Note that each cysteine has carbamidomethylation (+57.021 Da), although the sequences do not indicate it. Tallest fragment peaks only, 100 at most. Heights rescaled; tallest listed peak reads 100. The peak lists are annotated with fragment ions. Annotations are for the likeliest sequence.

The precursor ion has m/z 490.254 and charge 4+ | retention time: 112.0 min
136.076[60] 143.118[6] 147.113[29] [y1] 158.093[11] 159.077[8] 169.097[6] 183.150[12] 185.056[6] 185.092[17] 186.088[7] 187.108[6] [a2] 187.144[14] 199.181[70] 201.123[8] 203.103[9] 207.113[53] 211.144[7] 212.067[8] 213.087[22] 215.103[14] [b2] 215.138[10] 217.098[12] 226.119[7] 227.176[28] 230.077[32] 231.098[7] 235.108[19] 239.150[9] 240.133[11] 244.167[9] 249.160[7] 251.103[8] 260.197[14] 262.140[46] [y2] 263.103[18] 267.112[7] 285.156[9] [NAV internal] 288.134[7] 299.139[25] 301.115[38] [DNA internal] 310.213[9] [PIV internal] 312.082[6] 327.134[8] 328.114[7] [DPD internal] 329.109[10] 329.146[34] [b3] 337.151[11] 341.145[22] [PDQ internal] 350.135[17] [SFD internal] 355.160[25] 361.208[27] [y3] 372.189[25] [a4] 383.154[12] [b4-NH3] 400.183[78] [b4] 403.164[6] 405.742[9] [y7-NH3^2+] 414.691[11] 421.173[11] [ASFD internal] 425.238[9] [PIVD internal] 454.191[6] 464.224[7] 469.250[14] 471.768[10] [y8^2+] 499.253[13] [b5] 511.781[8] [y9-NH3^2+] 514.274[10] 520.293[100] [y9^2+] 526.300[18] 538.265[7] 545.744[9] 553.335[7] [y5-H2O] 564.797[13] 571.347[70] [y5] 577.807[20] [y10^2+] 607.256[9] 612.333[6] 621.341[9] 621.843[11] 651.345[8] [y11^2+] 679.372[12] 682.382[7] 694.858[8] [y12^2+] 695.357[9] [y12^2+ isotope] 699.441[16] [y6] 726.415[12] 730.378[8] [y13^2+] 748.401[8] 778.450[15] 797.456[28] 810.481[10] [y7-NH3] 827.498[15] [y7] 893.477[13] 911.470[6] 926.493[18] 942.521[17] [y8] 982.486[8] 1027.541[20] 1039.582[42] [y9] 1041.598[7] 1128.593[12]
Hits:
1. VDNAVASFDPDQKPIVDK - confident
Modifications: none | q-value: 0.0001 | Measured neutral mass: 1956.987 Da | Residues the ladder does not order: V1-D2, P14-I15

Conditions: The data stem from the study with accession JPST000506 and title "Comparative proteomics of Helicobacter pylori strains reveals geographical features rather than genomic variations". Recorded for this sample: organism: Helicobacter pylori. Digestion was done with trypsin.